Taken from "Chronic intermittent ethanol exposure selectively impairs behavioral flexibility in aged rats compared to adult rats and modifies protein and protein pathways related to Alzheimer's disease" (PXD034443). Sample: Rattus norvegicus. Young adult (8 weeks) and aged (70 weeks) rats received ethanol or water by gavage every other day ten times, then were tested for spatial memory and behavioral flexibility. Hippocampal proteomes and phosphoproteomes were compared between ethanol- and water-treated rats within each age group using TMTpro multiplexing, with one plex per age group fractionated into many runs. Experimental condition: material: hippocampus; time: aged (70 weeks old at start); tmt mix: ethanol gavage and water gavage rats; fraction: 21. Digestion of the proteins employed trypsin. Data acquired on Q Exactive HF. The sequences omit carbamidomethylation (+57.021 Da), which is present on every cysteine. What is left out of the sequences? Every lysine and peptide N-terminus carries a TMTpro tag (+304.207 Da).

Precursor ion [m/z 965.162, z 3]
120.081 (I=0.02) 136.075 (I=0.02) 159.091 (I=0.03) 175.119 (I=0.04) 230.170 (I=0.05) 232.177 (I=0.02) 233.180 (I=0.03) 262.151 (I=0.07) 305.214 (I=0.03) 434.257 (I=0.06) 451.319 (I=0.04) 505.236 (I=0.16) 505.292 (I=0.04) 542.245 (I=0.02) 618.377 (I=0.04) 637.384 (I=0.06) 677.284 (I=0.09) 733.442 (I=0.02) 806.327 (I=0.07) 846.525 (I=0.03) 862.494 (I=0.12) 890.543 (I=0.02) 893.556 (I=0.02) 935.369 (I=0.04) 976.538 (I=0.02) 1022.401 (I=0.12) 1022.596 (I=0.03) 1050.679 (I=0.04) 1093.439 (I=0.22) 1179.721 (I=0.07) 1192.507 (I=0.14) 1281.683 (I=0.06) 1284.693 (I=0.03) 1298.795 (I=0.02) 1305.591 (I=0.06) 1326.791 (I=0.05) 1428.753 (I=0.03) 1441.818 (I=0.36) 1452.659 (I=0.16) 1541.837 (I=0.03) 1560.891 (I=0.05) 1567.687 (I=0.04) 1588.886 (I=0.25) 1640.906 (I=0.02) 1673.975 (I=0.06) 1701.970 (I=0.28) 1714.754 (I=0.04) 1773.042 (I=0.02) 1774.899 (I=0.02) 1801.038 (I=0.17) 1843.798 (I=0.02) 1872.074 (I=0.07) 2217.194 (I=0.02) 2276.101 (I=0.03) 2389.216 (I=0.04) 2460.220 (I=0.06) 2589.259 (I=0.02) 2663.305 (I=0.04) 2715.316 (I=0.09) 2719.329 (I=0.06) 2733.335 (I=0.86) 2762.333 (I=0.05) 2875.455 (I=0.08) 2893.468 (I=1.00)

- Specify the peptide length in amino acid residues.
  20 residues.

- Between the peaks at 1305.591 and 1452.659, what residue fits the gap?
  Gap 147.068: phenylalanine (F), residue mass 147.068.

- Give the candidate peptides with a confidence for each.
  EALKEFDFLVASEEGDNESR
Assignment confidence: 99%

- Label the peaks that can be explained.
  precursor at 2893.468, b7 at 1441.818, b9 at 1701.970, b8 at 1588.886, y10 at 1093.439, b10 at 1801.038, y4 at 505.236, y13 at 1452.659, y11 at 1192.507, y9 at 1022.401, y6 at 677.284, y2 at 262.151, b11 at 1872.074, b5 at 1179.721, y7 at 806.327, y12 at 1305.591, y19 at 2460.220, b1 at 434.257, a9 at 1673.975, b6 at 1326.791, a8 at 1560.891, b4 at 1050.679, b3 at 618.377, b2 at 505.292, y14 at 1567.687, y1 at 175.119, y8 at 935.369, y15 at 1714.754, tag ion at 305.214, y17 at 2276.101, y16 at 1843.798, immonium F at 120.081, a6 at 1298.795, b14 at 2217.194, a10 at 1773.042

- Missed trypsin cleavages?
  Total missed: 1 (after K4).

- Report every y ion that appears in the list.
  y1, y2, y4, y6, y7, y8, y9, y10, y11, y12, y13, y14, y15, y16, y17 and y19.

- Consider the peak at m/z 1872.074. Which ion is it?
  m/z 1872.074 corresponds to b11, i.e. the first 11 residues (EALKEFDFLVA), charge 1+.

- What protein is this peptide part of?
  Striatin (Strn, P70483), residues 283 to 302 (shared; other genes: 1).